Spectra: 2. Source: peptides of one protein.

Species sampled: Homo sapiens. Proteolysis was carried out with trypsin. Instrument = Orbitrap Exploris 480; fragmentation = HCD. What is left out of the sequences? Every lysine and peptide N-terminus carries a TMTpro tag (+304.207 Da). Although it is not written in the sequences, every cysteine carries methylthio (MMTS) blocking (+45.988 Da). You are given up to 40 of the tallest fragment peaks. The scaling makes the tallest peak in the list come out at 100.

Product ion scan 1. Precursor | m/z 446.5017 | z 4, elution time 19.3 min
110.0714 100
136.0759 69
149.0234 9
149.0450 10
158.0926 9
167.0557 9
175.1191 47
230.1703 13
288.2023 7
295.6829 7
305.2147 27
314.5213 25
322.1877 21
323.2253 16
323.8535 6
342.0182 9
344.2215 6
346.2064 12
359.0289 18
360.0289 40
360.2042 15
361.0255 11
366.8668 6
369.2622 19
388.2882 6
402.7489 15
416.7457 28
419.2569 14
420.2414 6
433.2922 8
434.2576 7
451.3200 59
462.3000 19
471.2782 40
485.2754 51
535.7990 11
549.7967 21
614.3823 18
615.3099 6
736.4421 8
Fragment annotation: 451.3200 y1 +K, 614.3823 y2 +Y, 434.2576 b1 +E, 295.6829 b2^2 +R, 360.2042 b3^2 +E, 416.7457 b4^2 +L, 485.2754 b5^2 +H, 323.8535 b5^3, 549.7967 b6^2 +E, 366.8668 b6^3, 110.0714 Imm-H, 136.0759 Imm-Y, 305.2147 intact tag
Likeliest peptide: ERELHEAYK
Estimated probability: 0.99
Could also be: nothing close

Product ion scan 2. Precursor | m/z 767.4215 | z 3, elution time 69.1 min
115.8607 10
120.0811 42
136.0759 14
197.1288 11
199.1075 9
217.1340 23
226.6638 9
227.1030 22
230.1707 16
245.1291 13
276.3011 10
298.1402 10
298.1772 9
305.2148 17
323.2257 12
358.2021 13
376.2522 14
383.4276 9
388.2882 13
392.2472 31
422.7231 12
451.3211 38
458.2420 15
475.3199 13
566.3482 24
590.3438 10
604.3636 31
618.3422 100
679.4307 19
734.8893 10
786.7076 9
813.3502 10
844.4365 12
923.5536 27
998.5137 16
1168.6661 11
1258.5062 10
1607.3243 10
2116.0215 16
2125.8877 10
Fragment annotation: 451.3211 y1 +K, 566.3482 y2 +D, 679.4307 y3 +L, 923.5536 y5 +PF, 392.2472 b1 +S, 618.3422 b3 +PE, 844.4365 b5 +PE, 998.5137 b7-18, 590.3438 a3, 199.1075 int. PE-28, 217.1340 int. FP-28, 227.1030 int. PE, 245.1291 int. FP, 298.1402 int. PEA, 120.0811 Imm-F, 305.2148 intact tag
Likeliest peptide: SPEPEATLTFPFLDK
Estimated probability: 0.99
Could also be: nothing close

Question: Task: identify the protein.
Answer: LIM and calponin homology domains-containing protein 1 (LIMCH1, Q9UPQ0).

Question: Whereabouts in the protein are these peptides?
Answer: ERELHEAYK (423-431), SPEPEATLTFPFLDK (718-732).

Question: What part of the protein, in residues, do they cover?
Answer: Coverage = 24/1083 residues = 2%.